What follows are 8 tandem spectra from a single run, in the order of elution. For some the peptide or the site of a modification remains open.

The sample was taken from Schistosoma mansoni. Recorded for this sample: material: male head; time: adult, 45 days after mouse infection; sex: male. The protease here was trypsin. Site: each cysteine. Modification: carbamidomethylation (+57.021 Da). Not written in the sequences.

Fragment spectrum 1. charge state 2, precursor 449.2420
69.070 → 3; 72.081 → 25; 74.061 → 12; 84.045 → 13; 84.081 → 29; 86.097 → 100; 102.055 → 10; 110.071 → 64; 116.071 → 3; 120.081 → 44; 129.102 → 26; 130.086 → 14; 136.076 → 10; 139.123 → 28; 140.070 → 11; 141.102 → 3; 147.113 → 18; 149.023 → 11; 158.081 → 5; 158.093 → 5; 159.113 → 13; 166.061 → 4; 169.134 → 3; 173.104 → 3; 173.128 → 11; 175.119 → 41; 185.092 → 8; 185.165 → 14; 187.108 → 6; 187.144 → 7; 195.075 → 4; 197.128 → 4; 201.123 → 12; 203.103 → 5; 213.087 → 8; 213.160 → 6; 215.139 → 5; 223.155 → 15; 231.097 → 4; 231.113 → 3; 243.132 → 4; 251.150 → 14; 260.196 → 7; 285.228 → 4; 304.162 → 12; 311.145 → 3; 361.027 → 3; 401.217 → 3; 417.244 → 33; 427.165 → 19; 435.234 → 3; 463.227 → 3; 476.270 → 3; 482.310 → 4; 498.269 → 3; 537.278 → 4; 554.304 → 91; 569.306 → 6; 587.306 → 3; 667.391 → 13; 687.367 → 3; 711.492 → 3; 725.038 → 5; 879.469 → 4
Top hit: ETIHLER
Chance of being right: 90%
Other possibilities: n/a
Peak annotations:
69.070 → 3 "?"; 72.081 → 25 "?"; 74.061 → 12 "T immonium"; 84.045 → 13 "E-H2O immonium"; 84.081 → 29 "?"; 86.097 → 100 "L/I immonium"; 102.055 → 10 "a1"; 110.071 → 64 "H immonium"; 116.071 → 3 "?"; 120.081 → 44 "?"; 129.102 → 26 "?"; 130.086 → 14 "?"; 136.076 → 10 "?"; 139.123 → 28 "?"; 140.070 → 11 "?"; 141.102 → 3 "?"; 147.113 → 18 "?"; 149.023 → 11 "?"; 158.081 → 5 "?"; 158.093 → 5 "y1-NH3"; 159.113 → 13 "?"; 166.061 → 4 "?"; 169.134 → 3 "?"; 173.104 → 3 "?"; 173.128 → 11 "?"; 175.119 → 41 "y1"; 185.092 → 8 "?"; 185.165 → 14 "?"; 187.108 → 6 "?"; 187.144 → 7 "internal-TI-CO"; 195.075 → 4 "?"; 197.128 → 4 "internal-TI-H2O"; 201.123 → 12 "?"; 203.103 → 5 "a2"; 213.087 → 8 "b2-H2O"; 213.160 → 6 "?"; 215.139 → 5 "internal-TI"; 223.155 → 15 "internal-IH-CO"; 231.097 → 4 "b2"; 231.113 → 3 "?"; 243.132 → 4 "internal-LE"; 251.150 → 14 "internal-IH"; 260.196 → 7 "?"; 285.228 → 4 "?"; 304.162 → 12 "y2"; 311.145 → 3 "?"; 361.027 → 3 "?"; 401.217 → 3 "?"; 417.244 → 33 "y3"; 427.165 → 19 "?"; 435.234 → 3 "?"; 463.227 → 3 "b4-H2O"; 476.270 → 3 "?"; 482.310 → 4 "?"; 498.269 → 3 "?"; 537.278 → 4 "y4-NH3"; 554.304 → 91 "y4"; 569.306 → 6 "?"; 587.306 → 3 "?"; 667.391 → 13 "y5"; 687.367 → 3 "?"; 711.492 → 3 "?"; 725.038 → 5 "?"; 879.469 → 4 "?"

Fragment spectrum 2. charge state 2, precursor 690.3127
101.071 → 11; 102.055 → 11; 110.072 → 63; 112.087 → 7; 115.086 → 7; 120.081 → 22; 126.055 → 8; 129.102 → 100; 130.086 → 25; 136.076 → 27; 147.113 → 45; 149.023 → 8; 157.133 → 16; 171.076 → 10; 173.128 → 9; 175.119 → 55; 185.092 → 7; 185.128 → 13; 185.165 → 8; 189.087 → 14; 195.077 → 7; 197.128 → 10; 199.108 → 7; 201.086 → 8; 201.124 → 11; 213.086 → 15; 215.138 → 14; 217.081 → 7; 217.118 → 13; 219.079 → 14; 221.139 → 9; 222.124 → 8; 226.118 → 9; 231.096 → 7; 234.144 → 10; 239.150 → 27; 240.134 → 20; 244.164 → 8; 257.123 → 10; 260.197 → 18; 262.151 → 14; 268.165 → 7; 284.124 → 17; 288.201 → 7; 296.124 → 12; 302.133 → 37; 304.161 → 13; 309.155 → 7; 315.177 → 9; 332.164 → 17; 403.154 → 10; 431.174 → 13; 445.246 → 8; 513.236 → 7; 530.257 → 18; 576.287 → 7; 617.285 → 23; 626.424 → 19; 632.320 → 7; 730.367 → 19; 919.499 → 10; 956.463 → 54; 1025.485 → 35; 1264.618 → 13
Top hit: no reliable match

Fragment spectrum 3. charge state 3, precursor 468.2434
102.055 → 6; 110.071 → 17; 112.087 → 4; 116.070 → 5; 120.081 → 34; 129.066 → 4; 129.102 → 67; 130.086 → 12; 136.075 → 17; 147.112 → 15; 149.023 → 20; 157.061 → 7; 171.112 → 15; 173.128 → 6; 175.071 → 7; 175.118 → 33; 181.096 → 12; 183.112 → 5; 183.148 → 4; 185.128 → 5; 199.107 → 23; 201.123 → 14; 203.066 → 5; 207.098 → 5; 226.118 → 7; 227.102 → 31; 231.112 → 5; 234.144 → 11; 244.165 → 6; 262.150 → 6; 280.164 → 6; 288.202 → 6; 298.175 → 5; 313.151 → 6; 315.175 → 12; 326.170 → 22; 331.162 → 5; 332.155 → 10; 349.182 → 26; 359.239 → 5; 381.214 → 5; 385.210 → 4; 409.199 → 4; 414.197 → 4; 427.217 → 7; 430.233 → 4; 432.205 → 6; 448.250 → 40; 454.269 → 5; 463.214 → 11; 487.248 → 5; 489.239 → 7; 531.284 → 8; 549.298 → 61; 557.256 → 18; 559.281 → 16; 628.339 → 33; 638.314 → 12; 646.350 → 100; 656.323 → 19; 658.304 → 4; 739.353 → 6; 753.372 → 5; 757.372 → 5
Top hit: unidentified

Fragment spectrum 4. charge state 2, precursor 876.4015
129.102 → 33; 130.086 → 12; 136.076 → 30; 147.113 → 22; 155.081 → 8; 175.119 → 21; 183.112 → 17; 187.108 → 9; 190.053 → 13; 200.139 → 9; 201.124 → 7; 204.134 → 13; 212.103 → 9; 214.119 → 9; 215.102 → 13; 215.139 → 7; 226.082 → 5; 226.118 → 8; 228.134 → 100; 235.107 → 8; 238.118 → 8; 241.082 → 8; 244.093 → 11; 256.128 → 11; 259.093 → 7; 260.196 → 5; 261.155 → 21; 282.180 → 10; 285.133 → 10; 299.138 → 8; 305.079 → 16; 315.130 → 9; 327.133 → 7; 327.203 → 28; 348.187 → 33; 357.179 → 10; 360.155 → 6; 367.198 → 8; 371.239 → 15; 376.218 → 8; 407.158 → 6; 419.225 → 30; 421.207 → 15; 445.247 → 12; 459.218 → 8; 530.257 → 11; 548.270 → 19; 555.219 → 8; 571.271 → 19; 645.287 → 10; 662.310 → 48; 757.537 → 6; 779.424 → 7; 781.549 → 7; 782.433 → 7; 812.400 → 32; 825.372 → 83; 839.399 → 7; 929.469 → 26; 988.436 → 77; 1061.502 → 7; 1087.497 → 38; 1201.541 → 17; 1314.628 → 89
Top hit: [Acetyl]-M[Oxidation]DFENKPNVNETQK
Chance of being right: 50%
Other possibilities: n/a
Peak annotations:
129.102 → 33 "y1-H2O"; 130.086 → 12 "y1-NH3"; 136.076 → 30 "?"; 147.113 → 22 "y1"; 155.081 → 8 "?"; 175.119 → 21 "?"; 183.112 → 17 "?"; 187.108 → 9 "?"; 190.053 → 13 "b1"; 200.139 → 9 "?"; 201.124 → 7 "?"; 204.134 → 13 "?"; 212.103 → 9 "?"; 214.119 → 9 "?"; 215.102 → 13 "?"; 215.139 → 7 "?"; 226.082 → 5 "?"; 226.118 → 8 "?"; 228.134 → 100 "?"; 235.107 → 8 "?"; 238.118 → 8 "?"; 241.082 → 8 "b2-CH4SO"; 244.093 → 11 "?"; 256.128 → 11 "?"; 259.093 → 7 "?"; 260.196 → 5 "?"; 261.155 → 21 "?"; 282.180 → 10 "?"; 285.133 → 10 "?"; 299.138 → 8 "?"; 305.079 → 16 "b2"; 315.130 → 9 "?"; 327.133 → 7 "?"; 327.203 → 28 "?"; 348.187 → 33 "?"; 357.179 → 10 "?"; 360.155 → 6 "?"; 367.198 → 8 "?"; 371.239 → 15 "?"; 376.218 → 8 "y3"; 407.158 → 6 "?"; 419.225 → 30 "?"; 421.207 → 15 "?"; 445.247 → 12 "?"; 459.218 → 8 "?"; 530.257 → 11 "?"; 548.270 → 19 "?"; 555.219 → 8 "?"; 571.271 → 19 "?"; 645.287 → 10 "?"; 662.310 → 48 "?"; 757.537 → 6 "?"; 779.424 → 7 "?"; 781.549 → 7 "?"; 782.433 → 7 "?"; 812.400 → 32 "?"; 825.372 → 83 "?"; 839.399 → 7 "?"; 929.469 → 26 "y8"; 988.436 → 77 "?"; 1061.502 → 7 "?"; 1087.497 → 38 "?"; 1201.541 → 17 "?"; 1314.628 → 89 "?"

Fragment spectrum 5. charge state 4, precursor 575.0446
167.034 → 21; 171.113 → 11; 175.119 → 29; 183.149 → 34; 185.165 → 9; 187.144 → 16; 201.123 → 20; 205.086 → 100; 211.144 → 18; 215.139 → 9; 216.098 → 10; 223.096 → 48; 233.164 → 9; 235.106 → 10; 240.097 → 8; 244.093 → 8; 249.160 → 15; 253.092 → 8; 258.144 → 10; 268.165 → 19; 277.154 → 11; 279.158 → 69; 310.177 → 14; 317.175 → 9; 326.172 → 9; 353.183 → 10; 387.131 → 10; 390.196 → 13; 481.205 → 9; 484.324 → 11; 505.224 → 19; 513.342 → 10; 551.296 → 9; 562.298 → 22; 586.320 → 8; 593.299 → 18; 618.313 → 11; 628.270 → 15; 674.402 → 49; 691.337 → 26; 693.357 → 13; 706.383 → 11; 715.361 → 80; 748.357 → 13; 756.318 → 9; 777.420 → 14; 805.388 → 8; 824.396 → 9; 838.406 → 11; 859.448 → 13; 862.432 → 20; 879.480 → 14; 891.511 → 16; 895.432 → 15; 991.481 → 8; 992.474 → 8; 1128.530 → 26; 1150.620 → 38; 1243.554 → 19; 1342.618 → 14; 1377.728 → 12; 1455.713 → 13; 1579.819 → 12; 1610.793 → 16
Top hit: no peptide assigned
Some peaks fit a peptide that may have been co-isolated: IGPIVDHEFPLDNEK, 3+, precursor 574.96. Ions: 171.11 is b2 | 268.17 is b3 | 390.20 is y3 | 505.22 is y4 | 618.31 is y5 | 715.36 is y6 | 862.43 is y7 | 1128.53 is y9 | 1243.55 is y10 | 1455.71 is y12

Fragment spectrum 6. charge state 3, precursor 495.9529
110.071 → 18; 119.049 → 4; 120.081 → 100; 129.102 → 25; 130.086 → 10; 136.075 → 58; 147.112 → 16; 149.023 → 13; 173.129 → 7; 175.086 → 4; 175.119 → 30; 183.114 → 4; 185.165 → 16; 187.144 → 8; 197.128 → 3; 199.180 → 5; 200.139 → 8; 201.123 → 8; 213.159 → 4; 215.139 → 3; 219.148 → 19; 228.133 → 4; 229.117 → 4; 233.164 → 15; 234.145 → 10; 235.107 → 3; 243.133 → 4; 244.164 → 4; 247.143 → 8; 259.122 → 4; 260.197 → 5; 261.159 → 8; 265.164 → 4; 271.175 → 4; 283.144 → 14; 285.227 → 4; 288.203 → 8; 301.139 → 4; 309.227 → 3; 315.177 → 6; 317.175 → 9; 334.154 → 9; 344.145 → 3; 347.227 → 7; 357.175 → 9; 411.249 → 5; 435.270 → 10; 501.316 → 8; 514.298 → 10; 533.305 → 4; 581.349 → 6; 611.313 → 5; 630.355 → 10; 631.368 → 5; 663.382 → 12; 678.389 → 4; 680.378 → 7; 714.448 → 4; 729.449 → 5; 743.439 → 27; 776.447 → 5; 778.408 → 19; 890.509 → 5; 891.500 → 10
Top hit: unidentified

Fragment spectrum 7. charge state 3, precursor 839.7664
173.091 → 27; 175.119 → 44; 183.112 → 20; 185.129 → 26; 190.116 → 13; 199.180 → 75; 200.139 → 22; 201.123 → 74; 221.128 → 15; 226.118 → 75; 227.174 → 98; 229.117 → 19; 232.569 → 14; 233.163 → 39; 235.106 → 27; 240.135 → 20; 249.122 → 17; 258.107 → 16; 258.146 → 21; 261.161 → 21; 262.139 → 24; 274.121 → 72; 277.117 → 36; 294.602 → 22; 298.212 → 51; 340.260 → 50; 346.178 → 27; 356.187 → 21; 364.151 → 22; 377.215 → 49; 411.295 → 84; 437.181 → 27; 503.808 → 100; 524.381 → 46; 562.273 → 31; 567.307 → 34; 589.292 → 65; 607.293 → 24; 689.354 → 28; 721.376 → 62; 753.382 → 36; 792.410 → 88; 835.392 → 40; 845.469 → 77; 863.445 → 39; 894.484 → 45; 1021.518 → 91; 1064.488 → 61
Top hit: unknown
Some peaks fit a peptide that may have been co-isolated: LCYVALDFEQEMGTAASSSALEK, 3+, precursor 840.72. Ions: 274.12 is b2 | 607.29 is b5 | 721.38 is y7 | 792.41 is y8 | 863.45 is y9 | 1021.52 is y11

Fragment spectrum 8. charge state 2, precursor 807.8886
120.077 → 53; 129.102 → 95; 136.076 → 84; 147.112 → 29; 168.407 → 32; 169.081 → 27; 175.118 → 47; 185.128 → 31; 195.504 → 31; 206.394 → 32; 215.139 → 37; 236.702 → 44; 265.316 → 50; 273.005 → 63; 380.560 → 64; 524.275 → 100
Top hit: no reliable match